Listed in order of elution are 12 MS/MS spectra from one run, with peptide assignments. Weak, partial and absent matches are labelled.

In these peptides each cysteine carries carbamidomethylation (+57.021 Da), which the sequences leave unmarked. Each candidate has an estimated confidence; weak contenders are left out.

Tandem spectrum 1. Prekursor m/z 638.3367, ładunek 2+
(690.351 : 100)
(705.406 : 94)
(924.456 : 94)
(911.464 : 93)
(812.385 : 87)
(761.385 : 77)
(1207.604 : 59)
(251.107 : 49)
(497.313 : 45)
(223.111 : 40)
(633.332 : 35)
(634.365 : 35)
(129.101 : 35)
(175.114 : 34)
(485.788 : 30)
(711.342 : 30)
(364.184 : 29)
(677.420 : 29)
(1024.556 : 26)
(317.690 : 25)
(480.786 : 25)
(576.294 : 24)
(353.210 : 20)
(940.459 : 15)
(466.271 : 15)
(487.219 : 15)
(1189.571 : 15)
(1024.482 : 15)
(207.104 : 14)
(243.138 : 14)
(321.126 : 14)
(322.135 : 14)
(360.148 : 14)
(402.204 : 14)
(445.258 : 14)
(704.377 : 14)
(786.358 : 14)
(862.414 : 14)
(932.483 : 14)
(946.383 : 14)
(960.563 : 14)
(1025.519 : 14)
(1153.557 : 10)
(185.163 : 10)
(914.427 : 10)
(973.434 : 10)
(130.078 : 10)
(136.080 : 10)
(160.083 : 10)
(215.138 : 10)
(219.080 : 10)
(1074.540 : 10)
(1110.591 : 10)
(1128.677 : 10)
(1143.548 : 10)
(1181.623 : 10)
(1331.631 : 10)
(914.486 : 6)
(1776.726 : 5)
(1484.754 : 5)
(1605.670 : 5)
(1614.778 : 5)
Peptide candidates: not identified
Observed mass: 1274.659 Da

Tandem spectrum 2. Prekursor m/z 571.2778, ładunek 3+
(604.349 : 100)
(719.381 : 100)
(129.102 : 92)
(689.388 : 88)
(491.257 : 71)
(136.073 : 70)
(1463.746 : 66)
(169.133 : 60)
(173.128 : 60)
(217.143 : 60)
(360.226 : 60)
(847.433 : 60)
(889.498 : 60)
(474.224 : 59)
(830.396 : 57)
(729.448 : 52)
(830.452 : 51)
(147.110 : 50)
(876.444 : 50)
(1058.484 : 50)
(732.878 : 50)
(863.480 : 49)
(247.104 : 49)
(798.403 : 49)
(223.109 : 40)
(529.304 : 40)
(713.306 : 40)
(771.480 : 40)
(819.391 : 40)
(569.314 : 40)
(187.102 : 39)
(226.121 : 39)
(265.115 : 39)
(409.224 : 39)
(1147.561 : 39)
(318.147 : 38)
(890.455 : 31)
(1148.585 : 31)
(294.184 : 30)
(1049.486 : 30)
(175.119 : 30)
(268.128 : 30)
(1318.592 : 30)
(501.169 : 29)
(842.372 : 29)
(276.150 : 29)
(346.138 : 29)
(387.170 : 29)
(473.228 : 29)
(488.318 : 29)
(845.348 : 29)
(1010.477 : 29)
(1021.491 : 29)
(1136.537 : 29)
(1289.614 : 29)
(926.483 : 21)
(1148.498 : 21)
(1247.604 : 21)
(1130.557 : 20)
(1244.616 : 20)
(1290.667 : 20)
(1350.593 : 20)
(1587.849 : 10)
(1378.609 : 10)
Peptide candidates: not identified
Observed mass: 1710.812 Da

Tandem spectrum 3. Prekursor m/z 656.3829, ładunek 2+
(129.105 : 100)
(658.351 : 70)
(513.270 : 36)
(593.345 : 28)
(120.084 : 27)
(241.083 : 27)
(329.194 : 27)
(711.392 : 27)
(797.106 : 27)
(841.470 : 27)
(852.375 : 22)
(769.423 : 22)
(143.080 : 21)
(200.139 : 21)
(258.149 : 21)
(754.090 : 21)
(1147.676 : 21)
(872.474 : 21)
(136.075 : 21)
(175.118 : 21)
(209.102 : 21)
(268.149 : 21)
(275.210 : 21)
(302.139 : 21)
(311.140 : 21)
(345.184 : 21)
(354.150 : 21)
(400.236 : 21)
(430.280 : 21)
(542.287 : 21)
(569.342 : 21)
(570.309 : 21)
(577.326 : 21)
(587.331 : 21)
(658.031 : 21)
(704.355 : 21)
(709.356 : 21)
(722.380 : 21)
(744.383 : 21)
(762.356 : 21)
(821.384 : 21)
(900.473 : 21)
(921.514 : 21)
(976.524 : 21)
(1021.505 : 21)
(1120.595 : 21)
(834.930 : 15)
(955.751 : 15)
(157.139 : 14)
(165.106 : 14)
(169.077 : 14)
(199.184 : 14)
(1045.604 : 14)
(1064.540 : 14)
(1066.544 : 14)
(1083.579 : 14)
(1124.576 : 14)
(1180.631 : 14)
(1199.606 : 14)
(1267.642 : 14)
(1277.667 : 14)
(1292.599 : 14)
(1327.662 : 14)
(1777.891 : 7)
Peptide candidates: no reliable match
Observed mass: 1310.751 Da

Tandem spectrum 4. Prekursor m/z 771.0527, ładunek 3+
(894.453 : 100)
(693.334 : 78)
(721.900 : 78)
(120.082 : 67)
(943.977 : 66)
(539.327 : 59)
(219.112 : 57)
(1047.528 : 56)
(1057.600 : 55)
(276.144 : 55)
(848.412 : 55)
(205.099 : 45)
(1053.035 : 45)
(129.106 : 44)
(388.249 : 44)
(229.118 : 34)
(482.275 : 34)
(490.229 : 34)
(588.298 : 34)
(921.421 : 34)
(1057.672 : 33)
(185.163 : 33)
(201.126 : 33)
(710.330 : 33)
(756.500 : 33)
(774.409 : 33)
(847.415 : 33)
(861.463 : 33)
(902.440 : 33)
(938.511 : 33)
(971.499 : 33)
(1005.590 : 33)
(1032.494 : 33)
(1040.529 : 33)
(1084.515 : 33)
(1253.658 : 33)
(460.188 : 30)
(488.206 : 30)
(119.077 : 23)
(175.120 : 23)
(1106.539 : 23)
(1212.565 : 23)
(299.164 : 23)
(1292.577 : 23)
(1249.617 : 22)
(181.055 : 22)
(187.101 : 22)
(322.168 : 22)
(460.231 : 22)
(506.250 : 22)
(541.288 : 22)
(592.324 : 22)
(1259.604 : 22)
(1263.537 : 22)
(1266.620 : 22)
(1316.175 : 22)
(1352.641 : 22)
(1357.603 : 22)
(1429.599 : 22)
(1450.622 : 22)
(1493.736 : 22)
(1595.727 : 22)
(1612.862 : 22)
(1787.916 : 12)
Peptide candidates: no reliable match
Observed mass: 2310.136 Da

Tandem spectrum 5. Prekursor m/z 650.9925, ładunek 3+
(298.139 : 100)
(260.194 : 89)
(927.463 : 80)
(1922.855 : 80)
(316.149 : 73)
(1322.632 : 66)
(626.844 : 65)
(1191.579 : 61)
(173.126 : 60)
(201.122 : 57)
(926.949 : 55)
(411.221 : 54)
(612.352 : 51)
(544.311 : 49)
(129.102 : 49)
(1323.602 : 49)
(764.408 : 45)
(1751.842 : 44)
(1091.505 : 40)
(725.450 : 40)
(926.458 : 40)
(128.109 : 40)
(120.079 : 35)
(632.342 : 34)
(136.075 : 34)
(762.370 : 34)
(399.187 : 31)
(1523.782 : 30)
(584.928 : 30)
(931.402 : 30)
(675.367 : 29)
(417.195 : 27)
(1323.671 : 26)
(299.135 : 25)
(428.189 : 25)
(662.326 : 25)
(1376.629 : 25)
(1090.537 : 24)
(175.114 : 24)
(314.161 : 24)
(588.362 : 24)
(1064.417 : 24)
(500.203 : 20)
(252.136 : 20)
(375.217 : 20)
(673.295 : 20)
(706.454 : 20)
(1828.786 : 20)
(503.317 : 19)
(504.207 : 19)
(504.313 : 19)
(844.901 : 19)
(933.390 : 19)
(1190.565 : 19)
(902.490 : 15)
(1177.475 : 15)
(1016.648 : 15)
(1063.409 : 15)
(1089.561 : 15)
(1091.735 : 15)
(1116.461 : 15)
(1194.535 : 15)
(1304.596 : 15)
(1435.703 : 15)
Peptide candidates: none found
Observed mass: 1949.956 Da

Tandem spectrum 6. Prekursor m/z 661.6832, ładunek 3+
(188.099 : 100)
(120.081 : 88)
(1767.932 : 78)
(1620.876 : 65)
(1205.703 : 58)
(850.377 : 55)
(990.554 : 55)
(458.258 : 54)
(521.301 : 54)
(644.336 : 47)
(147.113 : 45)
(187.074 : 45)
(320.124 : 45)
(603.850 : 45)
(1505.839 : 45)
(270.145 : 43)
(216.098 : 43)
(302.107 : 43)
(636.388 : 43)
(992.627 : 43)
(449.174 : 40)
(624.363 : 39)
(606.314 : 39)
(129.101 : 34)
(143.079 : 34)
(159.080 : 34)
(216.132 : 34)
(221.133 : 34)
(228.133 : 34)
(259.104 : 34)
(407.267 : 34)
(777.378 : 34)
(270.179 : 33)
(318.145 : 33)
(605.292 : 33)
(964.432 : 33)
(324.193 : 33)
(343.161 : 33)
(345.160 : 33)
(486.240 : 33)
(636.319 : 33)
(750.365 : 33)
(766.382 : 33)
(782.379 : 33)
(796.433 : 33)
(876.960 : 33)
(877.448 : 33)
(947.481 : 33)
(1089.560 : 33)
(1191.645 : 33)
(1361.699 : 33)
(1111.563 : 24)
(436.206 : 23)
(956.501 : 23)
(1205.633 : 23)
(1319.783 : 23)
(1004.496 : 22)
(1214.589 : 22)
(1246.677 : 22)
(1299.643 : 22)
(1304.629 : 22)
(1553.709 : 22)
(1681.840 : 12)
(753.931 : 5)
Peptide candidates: no reliable match
Observed mass: 1982.028 Da

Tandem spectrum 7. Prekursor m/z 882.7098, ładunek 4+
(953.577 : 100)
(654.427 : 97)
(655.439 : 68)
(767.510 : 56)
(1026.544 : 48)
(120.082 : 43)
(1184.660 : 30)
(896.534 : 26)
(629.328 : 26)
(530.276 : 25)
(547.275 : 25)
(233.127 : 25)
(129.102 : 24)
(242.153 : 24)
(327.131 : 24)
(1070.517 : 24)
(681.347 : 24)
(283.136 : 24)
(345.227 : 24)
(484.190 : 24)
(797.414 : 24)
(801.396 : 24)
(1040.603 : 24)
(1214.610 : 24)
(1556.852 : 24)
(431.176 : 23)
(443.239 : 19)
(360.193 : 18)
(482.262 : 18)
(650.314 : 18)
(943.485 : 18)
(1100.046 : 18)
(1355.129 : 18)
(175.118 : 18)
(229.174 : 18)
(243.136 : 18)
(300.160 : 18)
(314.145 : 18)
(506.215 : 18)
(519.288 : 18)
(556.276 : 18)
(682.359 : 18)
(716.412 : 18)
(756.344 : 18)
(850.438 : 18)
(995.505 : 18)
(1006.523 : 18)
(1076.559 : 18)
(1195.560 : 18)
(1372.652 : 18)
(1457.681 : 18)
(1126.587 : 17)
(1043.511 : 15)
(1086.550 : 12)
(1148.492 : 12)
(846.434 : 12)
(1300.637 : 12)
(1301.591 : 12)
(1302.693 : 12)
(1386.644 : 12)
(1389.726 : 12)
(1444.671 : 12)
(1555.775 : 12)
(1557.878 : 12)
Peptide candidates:
#1 QLSFAVANKNSFGHDVSELGLEGSSGELPLVGIR (confidence 60%)
Observed mass: 3526.810 Da
Ions assigned:
175.118 → y1
345.227 → y3
654.427 → y6
767.510 → y7
953.577 → y9
1040.603 → y10
1184.660 → y12
242.153 → b2
629.328 → b6-NH3
1372.652 → b27-NH3^2+
431.176 → int DVSE
120.082 → imm(F)

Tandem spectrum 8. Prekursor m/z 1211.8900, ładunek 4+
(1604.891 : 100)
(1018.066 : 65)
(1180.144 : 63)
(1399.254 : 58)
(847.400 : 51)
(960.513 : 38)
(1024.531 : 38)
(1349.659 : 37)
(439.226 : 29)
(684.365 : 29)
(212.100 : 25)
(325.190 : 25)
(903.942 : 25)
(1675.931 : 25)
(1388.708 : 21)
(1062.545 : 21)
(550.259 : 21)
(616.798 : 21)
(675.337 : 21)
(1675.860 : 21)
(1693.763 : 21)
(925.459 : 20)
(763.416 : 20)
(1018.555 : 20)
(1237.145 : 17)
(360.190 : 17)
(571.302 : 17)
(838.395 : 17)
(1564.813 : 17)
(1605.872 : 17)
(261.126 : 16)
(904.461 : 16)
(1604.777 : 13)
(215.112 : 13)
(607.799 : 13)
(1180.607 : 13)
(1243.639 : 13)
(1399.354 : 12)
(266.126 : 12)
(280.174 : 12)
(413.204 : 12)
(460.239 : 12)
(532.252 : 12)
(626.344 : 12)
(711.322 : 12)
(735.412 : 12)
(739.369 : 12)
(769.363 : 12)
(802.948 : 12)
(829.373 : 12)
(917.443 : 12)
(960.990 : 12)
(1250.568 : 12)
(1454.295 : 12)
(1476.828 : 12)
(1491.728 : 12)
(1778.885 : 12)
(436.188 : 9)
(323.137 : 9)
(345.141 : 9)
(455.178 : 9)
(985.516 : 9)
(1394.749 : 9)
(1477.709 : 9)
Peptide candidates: no reliable match
Observed mass: 4843.531 Da

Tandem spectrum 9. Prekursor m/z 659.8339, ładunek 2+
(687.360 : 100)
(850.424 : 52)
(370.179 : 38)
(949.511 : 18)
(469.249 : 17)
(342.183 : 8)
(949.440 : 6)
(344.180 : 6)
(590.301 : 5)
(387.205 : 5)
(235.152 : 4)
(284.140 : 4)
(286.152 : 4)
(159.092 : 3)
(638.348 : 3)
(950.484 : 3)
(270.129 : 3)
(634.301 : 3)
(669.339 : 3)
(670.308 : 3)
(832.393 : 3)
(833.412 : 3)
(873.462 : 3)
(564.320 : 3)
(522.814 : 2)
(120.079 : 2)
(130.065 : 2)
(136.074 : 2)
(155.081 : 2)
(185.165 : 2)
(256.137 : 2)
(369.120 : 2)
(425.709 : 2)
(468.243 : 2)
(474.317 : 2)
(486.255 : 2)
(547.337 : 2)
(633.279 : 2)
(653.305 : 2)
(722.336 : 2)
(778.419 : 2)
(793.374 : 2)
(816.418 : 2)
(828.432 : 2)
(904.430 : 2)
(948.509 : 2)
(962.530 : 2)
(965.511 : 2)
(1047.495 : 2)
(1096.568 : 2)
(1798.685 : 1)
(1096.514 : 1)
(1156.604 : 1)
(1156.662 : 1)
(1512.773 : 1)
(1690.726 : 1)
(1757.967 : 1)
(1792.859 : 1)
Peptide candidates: none found
Observed mass: 1317.653 Da

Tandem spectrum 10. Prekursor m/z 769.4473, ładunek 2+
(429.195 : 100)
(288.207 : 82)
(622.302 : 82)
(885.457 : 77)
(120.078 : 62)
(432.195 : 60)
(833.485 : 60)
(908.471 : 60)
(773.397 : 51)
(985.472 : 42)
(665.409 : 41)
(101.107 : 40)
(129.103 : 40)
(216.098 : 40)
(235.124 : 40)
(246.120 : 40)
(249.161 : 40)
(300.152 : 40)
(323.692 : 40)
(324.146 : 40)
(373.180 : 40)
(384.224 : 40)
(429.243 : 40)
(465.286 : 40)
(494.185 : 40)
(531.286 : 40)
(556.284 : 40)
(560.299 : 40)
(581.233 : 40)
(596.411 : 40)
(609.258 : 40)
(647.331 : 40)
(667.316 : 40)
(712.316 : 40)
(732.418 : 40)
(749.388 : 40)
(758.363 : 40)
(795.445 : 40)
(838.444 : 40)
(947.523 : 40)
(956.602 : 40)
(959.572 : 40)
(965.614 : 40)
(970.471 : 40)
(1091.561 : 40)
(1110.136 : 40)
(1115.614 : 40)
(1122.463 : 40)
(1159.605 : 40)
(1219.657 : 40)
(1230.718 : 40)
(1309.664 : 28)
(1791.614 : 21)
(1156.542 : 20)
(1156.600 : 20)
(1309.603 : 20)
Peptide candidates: no confident match
Observed mass: 1536.880 Da

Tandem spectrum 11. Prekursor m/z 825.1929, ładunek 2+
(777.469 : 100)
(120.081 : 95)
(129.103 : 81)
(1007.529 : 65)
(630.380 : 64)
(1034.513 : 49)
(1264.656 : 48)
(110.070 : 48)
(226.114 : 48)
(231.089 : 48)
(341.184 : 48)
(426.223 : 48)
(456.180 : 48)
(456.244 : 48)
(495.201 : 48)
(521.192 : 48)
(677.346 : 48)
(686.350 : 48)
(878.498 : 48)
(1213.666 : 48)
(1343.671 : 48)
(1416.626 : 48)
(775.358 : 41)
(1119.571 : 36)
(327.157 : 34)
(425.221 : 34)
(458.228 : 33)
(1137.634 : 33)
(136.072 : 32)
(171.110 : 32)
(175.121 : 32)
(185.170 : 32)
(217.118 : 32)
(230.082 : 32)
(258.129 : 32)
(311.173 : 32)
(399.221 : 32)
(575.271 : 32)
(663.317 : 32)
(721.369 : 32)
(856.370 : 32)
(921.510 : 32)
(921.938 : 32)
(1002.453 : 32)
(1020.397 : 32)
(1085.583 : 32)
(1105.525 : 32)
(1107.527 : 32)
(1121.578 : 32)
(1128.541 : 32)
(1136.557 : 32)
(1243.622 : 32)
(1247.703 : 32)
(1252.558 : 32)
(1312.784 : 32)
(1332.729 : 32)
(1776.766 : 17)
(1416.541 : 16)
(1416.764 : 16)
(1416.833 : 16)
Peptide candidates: no reliable match
Observed mass: 1648.371 Da

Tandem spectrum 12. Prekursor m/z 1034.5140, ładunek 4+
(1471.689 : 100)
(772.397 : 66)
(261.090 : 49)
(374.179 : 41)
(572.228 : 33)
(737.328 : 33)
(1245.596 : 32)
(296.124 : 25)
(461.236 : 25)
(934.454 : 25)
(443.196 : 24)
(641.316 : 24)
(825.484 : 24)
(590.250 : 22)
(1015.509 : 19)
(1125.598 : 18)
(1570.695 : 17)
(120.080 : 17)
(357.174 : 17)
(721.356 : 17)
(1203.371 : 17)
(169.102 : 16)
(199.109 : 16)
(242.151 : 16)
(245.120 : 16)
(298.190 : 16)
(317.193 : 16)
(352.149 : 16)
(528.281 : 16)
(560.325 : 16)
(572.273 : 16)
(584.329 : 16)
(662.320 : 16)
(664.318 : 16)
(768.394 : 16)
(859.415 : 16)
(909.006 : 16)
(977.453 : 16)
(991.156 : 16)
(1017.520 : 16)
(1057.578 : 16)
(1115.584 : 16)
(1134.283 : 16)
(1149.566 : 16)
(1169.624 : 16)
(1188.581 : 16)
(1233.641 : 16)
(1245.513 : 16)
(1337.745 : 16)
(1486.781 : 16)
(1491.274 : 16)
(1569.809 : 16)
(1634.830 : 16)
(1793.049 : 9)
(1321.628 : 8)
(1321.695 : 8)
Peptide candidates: no confident match
Observed mass: 4134.027 Da

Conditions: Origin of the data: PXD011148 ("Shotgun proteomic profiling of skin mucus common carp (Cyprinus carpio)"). The sample analysed here came from Cyprinus carpio. Sample details: material: skin mucus; treatment: Ichthyophthirius multifiliis exposure by cohabitation; time: 1 day post-exposure; group: exposed 1 day. The digestion used trypsin. Acquisition was done on TripleTOF 5600.